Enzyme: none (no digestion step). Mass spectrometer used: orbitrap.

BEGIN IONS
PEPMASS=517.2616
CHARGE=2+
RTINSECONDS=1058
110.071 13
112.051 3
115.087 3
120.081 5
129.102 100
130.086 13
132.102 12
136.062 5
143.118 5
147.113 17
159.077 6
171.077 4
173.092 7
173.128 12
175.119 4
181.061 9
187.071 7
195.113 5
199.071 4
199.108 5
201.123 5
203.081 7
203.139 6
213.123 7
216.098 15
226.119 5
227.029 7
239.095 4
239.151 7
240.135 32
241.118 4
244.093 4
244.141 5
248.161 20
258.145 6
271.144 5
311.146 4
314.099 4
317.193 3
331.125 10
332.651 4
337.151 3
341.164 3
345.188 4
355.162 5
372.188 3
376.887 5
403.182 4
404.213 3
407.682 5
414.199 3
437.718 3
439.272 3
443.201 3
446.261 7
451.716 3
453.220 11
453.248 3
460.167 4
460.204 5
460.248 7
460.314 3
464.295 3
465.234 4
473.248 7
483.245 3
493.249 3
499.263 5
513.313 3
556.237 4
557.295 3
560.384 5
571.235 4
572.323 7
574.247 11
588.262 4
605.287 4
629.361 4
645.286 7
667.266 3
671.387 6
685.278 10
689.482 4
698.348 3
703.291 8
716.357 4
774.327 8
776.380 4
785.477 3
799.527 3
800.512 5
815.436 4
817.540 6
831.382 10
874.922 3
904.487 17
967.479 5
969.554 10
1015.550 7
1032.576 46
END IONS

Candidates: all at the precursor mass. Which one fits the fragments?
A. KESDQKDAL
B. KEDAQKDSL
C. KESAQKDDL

Candidate A: KESDQKDAL.

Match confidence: near certain, 99%
Identified fragments: y1 = 132.102; y2 = 203.139; y4 = 446.261; y7 = 776.380; b2 = 258.145; b4 = 460.204; b5 = 588.262; b6 = 716.357; b7 = 831.382; b8^2+ = 451.716; y5-NH3 = 557.295; b2-H2O = 240.135; b2-NH3 = 241.118; b5-NH3 = 571.235; b6-H2O = 698.348; b7-NH3^2+ = 407.682; b8-NH3^2+ = 443.201